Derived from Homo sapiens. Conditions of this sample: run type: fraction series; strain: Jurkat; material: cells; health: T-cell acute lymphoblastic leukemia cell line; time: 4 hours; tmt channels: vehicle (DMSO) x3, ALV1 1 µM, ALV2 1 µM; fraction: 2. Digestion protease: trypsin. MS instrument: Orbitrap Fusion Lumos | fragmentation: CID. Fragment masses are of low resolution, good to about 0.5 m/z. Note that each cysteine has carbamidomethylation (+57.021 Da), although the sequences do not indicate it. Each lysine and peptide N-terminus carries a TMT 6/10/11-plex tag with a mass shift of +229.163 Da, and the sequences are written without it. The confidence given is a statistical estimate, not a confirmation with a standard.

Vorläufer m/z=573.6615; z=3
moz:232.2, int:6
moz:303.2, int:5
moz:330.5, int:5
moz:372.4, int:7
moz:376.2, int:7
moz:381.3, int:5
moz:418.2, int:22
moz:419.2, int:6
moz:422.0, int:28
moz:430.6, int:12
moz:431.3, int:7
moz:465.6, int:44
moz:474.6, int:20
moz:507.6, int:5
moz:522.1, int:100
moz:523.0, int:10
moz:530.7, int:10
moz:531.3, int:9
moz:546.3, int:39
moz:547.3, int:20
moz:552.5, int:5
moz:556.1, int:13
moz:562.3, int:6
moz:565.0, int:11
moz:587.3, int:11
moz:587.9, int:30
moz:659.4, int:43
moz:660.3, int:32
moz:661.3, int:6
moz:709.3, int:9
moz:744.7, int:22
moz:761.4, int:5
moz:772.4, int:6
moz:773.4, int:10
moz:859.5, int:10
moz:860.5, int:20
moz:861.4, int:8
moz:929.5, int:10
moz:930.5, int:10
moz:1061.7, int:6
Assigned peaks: 522.1 = b8-H2O^2; 659.4 = y6; 546.3 = y5; 418.2 = y4; 744.7 = b12^2; 860.5 = b6; 474.6 = b7^2; 430.6 = y8^2; 587.3 = b9^2 or y11^2; 530.7 = b8^2 or y10^2; 859.5 = y8; 929.5 = b7-H2O; 709.3 = b11^2; 861.4 = b6 13C; 232.2 = y2; 419.2 = y4 13C; 772.4 = y7; 381.3 = b5^2; 303.2 = y3; 761.4 = b5
Possible identities:
* M(+15.99)LGLTVSLIQDAGR: 99%
Elemental formula: C71[13C]4H132N19[15N]O23S; Monoisotopic mass: 1717.9599 Da; Bonds covered: 8 of 13; Residues the ladder does not order: M1-T5, G13-R14